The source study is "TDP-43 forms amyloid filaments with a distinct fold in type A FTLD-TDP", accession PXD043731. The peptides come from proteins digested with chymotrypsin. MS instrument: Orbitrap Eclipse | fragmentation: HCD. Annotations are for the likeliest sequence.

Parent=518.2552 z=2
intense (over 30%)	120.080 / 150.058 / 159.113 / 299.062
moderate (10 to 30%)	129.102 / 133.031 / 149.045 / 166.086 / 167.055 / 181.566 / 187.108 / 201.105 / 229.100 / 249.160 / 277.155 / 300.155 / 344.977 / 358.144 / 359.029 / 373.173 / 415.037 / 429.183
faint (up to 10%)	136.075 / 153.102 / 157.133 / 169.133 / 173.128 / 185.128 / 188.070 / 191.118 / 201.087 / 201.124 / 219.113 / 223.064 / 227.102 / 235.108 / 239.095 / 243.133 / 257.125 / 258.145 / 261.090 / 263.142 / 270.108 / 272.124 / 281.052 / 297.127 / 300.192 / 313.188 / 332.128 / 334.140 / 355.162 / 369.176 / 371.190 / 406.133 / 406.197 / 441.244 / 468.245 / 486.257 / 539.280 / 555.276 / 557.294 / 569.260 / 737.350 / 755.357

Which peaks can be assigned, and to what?
* 150.058 = y1
* 159.113 = a2
* 187.108 = b2
* 258.145 = b3
* 263.142 = y2
* 300.155 = int(ADL)
* 355.162 = b4-H2O
* 371.190 = int(ADLA)
* 373.173 = b4
* 468.245 = b5-H2O
* 486.257 = b5
* 539.280 = b6-H2O
* 557.294 = b6
* 755.357 = b8-H2O

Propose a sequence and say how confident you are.
SVADLAESIM [almost certain]

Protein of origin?
L-lactate dehydrogenase A chain (LDHA, P00338), residues 255 to 264.

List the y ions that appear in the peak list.
y1 and y2.

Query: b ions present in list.
b2, b3, b4, b5 and b6.

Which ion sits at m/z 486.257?
The ion at m/z 486.257 is b5, corresponding to the first 5 residues (SVADL), charge 1+.